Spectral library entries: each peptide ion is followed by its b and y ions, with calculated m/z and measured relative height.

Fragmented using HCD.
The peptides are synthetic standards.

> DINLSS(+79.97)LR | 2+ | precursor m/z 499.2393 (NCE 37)
mass_to_charge=175.119, I=100, annotation=y1
mass_to_charge=229.118, I=43, annotation=b2
mass_to_charge=288.203, I=39, annotation=y2
mass_to_charge=343.161, I=20, annotation=b3
mass_to_charge=328.162, I=14, annotation=y5++
mass_to_charge=769.360, I=10, annotation=y6

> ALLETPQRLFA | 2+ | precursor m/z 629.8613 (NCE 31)
mass_to_charge=731.420, I=100, annotation=y6
mass_to_charge=961.510, I=60, annotation=y8
mass_to_charge=832.468, I=57, annotation=y7
mass_to_charge=185.128, I=44, annotation=b2
mass_to_charge=1074.594, I=32, annotation=y9
mass_to_charge=298.213, I=15, annotation=b3
mass_to_charge=366.214, I=7, annotation=y6++
mass_to_charge=427.255, I=6, annotation=b4
mass_to_charge=909.515, I=6, annotation=b8
mass_to_charge=416.737, I=5, annotation=y7++
mass_to_charge=506.309, I=5, annotation=y4
mass_to_charge=634.367, I=5, annotation=y5

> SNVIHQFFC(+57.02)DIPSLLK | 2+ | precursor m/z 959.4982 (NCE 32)
mass_to_charge=557.366, I=100, annotation=y5
mass_to_charge=301.151, I=82, annotation=b3
mass_to_charge=202.082, I=64, annotation=b2
mass_to_charge=1361.631, I=47, annotation=b11
mass_to_charge=1248.547, I=42, annotation=b10
mass_to_charge=260.197, I=40, annotation=y2
mass_to_charge=551.294, I=39, annotation=b5
mass_to_charge=679.352, I=39, annotation=b6
mass_to_charge=147.113, I=30, annotation=y1
mass_to_charge=1239.644, I=30, annotation=y10
mass_to_charge=826.421, I=29, annotation=b7
mass_to_charge=1504.762, I=27, annotation=y12
mass_to_charge=752.884, I=26, annotation=y12++
mass_to_charge=670.450, I=25, annotation=y6
mass_to_charge=1367.703, I=25, annotation=y11
mass_to_charge=1092.576, I=21, annotation=y9
mass_to_charge=624.777, I=18, annotation=b10++
mass_to_charge=809.427, I=17, annotation=y13++
mass_to_charge=973.489, I=17, annotation=b8
mass_to_charge=945.507, I=16, annotation=y8
mass_to_charge=460.313, I=13, annotation=y4
mass_to_charge=373.281, I=11, annotation=y3
mass_to_charge=414.235, I=8, annotation=b4
mass_to_charge=1133.520, I=7, annotation=b9

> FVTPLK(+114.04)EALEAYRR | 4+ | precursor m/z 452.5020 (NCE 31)
mass_to_charge=487.272, I=100, annotation=y11+++
mass_to_charge=504.267, I=71, annotation=y8++
mass_to_charge=520.955, I=40, annotation=y12+++
mass_to_charge=625.336, I=39, annotation=y9++
mass_to_charge=730.404, I=39, annotation=y11++
mass_to_charge=439.746, I=32, annotation=y7++
mass_to_charge=681.878, I=28, annotation=y10++
mass_to_charge=247.144, I=23, annotation=b2
mass_to_charge=404.227, I=12, annotation=y6++
mass_to_charge=283.164, I=9, annotation=y4++
mass_to_charge=348.192, I=8, annotation=b3
mass_to_charge=175.119, I=7, annotation=y1
mass_to_charge=454.921, I=5, annotation=y10+++
mass_to_charge=347.685, I=4, annotation=y5++
mass_to_charge=417.226, I=3, annotation=y9+++
mass_to_charge=558.329, I=2, annotation=b5
mass_to_charge=565.320, I=2, annotation=y4
mass_to_charge=694.363, I=2, annotation=y5
mass_to_charge=780.928, I=2, annotation=y12++
mass_to_charge=494.283, I=1, annotation=y3

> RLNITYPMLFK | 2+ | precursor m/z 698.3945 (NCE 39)
mass_to_charge=761.430, I=100, annotation=b6
mass_to_charge=989.524, I=74, annotation=b8
mass_to_charge=147.113, I=42, annotation=y1
mass_to_charge=294.181, I=40, annotation=y2
mass_to_charge=1102.608, I=26, annotation=b9
mass_to_charge=598.367, I=20, annotation=b5
mass_to_charge=407.265, I=8, annotation=y3
mass_to_charge=858.483, I=7, annotation=b7
mass_to_charge=635.359, I=6, annotation=y5
mass_to_charge=299.687, I=5, annotation=b5++
mass_to_charge=538.306, I=5, annotation=y4
mass_to_charge=381.219, I=4, annotation=b6++
mass_to_charge=429.745, I=4, annotation=b7++

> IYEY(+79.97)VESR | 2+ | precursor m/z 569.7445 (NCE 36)
mass_to_charge=862.334, I=100, annotation=y6
mass_to_charge=1025.398, I=73, annotation=y7
mass_to_charge=733.292, I=69, annotation=y5
mass_to_charge=262.151, I=52, annotation=y2
mass_to_charge=175.119, I=23, annotation=y1
mass_to_charge=490.262, I=23, annotation=y4
mass_to_charge=391.194, I=18, annotation=y3
mass_to_charge=277.155, I=13, annotation=b2
mass_to_charge=513.202, I=10, annotation=y7++
mass_to_charge=406.197, I=2, annotation=b3

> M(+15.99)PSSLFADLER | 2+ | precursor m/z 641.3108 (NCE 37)
mass_to_charge=750.378, I=100, annotation=y6
mass_to_charge=417.246, I=80, annotation=y3
mass_to_charge=950.494, I=71, annotation=y8
mass_to_charge=1037.526, I=70, annotation=y9
mass_to_charge=603.310, I=65, annotation=y5
mass_to_charge=175.119, I=50, annotation=y1
mass_to_charge=245.095, I=44, annotation=b2
mass_to_charge=863.462, I=36, annotation=y7
mass_to_charge=1134.579, I=32, annotation=y10
mass_to_charge=532.273, I=28, annotation=y4
mass_to_charge=304.162, I=8, annotation=y2
mass_to_charge=332.127, I=6, annotation=b3
mass_to_charge=419.159, I=3, annotation=b4
mass_to_charge=567.793, I=3, annotation=y10++
mass_to_charge=375.693, I=2, annotation=y6++
mass_to_charge=679.312, I=1, annotation=b6

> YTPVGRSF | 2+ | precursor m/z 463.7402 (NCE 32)
mass_to_charge=662.362, I=100, annotation=y6
mass_to_charge=331.685, I=59, annotation=y6++
mass_to_charge=565.309, I=50, annotation=y5
mass_to_charge=466.241, I=48, annotation=y4
mass_to_charge=265.118, I=10, annotation=b2
mass_to_charge=166.086, I=7, annotation=y1
mass_to_charge=763.410, I=3, annotation=y7
mass_to_charge=253.118, I=2, annotation=y2
mass_to_charge=382.208, I=2, annotation=y7++

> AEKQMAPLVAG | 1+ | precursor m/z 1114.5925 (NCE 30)
mass_to_charge=659.318, I=100, annotation=b6
mass_to_charge=968.523, I=50, annotation=b9
mass_to_charge=456.282, I=49, annotation=y5
mass_to_charge=457.241, I=46, annotation=b4
mass_to_charge=588.281, I=34, annotation=b5
mass_to_charge=869.455, I=19, annotation=b8
mass_to_charge=1039.560, I=19, annotation=b10
mass_to_charge=329.182, I=16, annotation=b3
mass_to_charge=756.371, I=12, annotation=b7
mass_to_charge=527.319, I=11, annotation=y6
mass_to_charge=914.513, I=11, annotation=y9
mass_to_charge=246.145, I=10, annotation=y3

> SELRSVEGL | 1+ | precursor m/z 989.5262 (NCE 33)
mass_to_charge=773.452, I=100, annotation=y7
mass_to_charge=801.410, I=40, annotation=b7
mass_to_charge=486.267, I=24, annotation=b4
mass_to_charge=217.082, I=12, annotation=b2
mass_to_charge=660.367, I=12, annotation=y6
mass_to_charge=573.299, I=7, annotation=b5
mass_to_charge=330.166, I=6, annotation=b3
mass_to_charge=858.432, I=6, annotation=b8
mass_to_charge=672.367, I=4, annotation=b6
mass_to_charge=504.266, I=3, annotation=y5
mass_to_charge=318.166, I=2, annotation=y3

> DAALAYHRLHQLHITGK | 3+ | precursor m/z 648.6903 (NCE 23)
mass_to_charge=787.439, I=100, annotation=y13++
mass_to_charge=258.108, I=50, annotation=b3
mass_to_charge=751.921, I=50, annotation=y12++
mass_to_charge=843.981, I=50, annotation=y14++
mass_to_charge=187.071, I=33, annotation=b2
mass_to_charge=670.389, I=33, annotation=y11++
mass_to_charge=371.193, I=17, annotation=b4
mass_to_charge=879.500, I=17, annotation=y15++

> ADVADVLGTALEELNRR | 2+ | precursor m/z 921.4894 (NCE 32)
mass_to_charge=828.457, I=100, annotation=y15++
mass_to_charge=685.891, I=86, annotation=y12++
mass_to_charge=286.140, I=20, annotation=b3
mass_to_charge=472.204, I=17, annotation=b5
mass_to_charge=175.119, I=14, annotation=y1
mass_to_charge=571.272, I=11, annotation=b6
mass_to_charge=687.390, I=9, annotation=y5
mass_to_charge=357.177, I=6, annotation=b4
mass_to_charge=558.347, I=6, annotation=y4
mass_to_charge=579.815, I=6, annotation=y10++
mass_to_charge=636.357, I=6, annotation=y11++
mass_to_charge=743.405, I=6, annotation=y13++
mass_to_charge=778.923, I=6, annotation=y14++
mass_to_charge=1158.623, I=6, annotation=y10
mass_to_charge=684.356, I=3, annotation=b7
mass_to_charge=1271.707, I=3, annotation=y11